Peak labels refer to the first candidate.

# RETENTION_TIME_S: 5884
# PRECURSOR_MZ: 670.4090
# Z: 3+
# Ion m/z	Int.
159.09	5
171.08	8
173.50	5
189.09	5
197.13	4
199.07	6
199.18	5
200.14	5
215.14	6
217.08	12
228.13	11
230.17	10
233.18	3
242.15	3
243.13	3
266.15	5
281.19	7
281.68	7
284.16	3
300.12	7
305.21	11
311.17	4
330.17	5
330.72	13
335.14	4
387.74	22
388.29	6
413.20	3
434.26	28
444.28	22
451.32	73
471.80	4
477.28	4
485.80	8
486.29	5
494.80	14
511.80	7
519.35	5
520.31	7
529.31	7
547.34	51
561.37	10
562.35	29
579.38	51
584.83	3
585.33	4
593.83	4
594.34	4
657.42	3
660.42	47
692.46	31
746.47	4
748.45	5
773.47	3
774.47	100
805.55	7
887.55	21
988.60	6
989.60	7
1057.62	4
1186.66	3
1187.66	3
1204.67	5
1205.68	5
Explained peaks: {"451.32": "y1 +K(+304.21)", "579.38": "y2 +Q", "692.46": "y3 +L", "805.55": "y4 +L", "434.26": "b1 +(+304.21)-E", "547.34": "b2 +I", "660.42": "b3 +L", "774.47": "b4 +N", "887.55": "b5 +L", "988.60": "b6 +T", "1204.67": "b8 +SE", "561.37": "y2-H2O", "562.35": "y2-NH3", "281.68": "y2-NH3²⁺", "1057.62": "b7-H2O", "1186.66": "b8-H2O", "519.35": "a2", "746.47": "a4", "171.08": "int(TS-H2O)", "189.09": "int(TS)", "197.13": "int(LT-H2O)", "199.07": "int(SE-H2O)", "200.14": "int(LN-CO)", "215.14": "int(LT)", "217.08": "int(SE)", "228.13": "int(LN)", "242.15": "int(LQ)", "243.13": "int(EL)", "330.17": "int(SEL)", "305.21": "cleaved tag", "989.60": "b6 iso1", "1187.66": "b8-H2O iso1", "1205.68": "b8 iso1"}
Top candidate: (+304.21)-EILNLTSELLQK(+304.21) [99%]
Calculated mass: 2008.2065 Da | Mass error: -0.7 ppm | Matched intensity: 74% | Cleavages seen: 10 of 11 | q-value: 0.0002 | Protein's organism: Rattus norvegicus | Observed mass: 2008.205 Da

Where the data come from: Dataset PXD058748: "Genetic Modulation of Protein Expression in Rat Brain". Organism(s): Rattus norvegicus. Sample conditions: material: whole brain. Proteolysis was carried out with trypsin. Spectra were acquired by HCD fragmentation; the instrument was Orbitrap Fusion.